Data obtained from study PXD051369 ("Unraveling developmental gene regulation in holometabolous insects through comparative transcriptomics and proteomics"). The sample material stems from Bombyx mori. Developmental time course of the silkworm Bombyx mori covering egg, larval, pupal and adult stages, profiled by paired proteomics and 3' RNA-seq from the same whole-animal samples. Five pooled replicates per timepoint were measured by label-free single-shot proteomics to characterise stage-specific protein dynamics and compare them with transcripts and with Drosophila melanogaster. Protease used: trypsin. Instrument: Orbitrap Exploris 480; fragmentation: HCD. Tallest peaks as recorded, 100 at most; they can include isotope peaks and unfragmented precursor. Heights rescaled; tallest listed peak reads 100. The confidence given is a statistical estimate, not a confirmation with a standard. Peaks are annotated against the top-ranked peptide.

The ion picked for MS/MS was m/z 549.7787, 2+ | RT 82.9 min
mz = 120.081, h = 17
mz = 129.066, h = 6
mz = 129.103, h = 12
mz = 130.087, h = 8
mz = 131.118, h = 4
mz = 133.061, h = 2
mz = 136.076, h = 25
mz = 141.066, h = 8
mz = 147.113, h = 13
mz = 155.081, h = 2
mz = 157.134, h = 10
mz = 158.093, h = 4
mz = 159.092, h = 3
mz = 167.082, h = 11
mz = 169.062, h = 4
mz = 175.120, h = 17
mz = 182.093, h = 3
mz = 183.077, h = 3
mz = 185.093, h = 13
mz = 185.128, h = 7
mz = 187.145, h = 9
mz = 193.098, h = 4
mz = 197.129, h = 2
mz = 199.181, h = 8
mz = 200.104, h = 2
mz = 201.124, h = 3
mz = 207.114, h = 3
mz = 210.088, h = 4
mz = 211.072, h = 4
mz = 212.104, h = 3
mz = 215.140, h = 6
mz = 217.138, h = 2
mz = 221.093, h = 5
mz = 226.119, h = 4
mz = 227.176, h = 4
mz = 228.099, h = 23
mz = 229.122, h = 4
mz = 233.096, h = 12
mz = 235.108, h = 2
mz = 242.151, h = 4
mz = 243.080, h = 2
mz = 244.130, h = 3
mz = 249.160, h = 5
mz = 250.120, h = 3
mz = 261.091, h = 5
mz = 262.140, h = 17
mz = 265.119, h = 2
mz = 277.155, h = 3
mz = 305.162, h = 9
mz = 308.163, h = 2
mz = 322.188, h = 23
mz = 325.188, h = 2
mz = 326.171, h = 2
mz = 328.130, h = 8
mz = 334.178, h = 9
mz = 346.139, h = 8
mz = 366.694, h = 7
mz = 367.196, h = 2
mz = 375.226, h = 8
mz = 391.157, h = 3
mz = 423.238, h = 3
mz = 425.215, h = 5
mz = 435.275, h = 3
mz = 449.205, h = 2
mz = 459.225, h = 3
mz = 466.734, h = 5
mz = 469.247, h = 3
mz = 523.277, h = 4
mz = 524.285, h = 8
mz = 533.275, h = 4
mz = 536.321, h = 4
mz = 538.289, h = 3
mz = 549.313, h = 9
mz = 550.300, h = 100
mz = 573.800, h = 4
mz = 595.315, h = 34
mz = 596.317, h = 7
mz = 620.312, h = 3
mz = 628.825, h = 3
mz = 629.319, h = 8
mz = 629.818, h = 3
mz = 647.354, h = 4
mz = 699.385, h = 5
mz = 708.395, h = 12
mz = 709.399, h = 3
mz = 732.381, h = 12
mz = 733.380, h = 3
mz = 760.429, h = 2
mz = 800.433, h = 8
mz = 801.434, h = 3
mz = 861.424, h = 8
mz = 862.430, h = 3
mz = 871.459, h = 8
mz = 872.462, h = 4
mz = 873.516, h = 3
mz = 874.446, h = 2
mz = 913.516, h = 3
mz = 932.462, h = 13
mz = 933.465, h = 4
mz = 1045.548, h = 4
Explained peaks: 595.315 y5+; 136.076 imm Y; 228.099 b2+; 262.140 y2+; 147.113 y1+; 708.395 y6+; 129.103 y1-H2O+; 334.178 internal YLG; 375.226 y3+; 130.087 y1-NH3+; 871.459 y7+; 596.317 y5+ 13C; 210.088 b2-H2O+; 211.072 b2-NH3+; 872.462 y7+ 13C; 538.289 y4+; 709.399 y6+ 13C; 244.130 y2-H2O+; 200.104 a2+; 449.205 internal GYID
Best hit: (ac)-ANYLGYIDK (confidence 0.85)
Formula: C51H75N11O16; Intensity explained: 28%; Observed mass: 1097.543 Da